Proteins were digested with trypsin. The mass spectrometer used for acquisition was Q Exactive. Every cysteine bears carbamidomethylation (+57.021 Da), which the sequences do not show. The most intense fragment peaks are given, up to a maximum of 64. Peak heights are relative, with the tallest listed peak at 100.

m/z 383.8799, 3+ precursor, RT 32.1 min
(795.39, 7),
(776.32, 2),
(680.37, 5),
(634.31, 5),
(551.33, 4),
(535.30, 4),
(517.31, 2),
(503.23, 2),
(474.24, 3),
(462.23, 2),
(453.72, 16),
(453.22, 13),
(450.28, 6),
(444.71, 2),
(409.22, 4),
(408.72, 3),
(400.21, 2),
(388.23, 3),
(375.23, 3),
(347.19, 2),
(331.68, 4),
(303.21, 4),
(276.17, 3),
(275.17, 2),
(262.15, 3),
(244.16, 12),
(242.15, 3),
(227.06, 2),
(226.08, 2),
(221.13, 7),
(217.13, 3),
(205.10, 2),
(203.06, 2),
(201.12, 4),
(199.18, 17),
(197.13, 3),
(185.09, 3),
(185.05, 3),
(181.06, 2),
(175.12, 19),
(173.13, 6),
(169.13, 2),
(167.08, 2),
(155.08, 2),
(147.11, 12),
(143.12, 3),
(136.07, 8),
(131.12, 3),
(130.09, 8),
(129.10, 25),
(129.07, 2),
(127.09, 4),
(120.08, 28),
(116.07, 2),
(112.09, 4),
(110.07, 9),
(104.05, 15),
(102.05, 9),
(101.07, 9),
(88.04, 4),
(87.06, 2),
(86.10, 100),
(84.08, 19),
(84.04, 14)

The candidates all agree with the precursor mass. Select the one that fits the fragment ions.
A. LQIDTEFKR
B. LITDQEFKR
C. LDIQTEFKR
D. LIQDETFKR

D: LIQDETFKR. Matching the b and y ions to the spectrum gives 6 for A, 4 for B, 4 for C and 8 for D.

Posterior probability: 0.99
Peak assignments: 175.12 y1, 303.21 y2, 450.28 y3, 551.33 y4, 276.17 y4 2+, 680.37 y5, 795.39 y6, 462.23 y7 2+, 217.13 y3-NH3 2+, 331.68 y5-H2O 2+, 453.22 y7-H2O 2+, 453.72 y7-NH3 2+, 199.18 a2, 242.15 internal-IQ, 84.04 immonium E-H2O, 84.08 immonium K-NH3, 86.10 immonium L/I, 88.04 immonium D, 101.07 immonium Q, 102.05 immonium E, 112.09 immonium R-NH3, 120.08 immonium F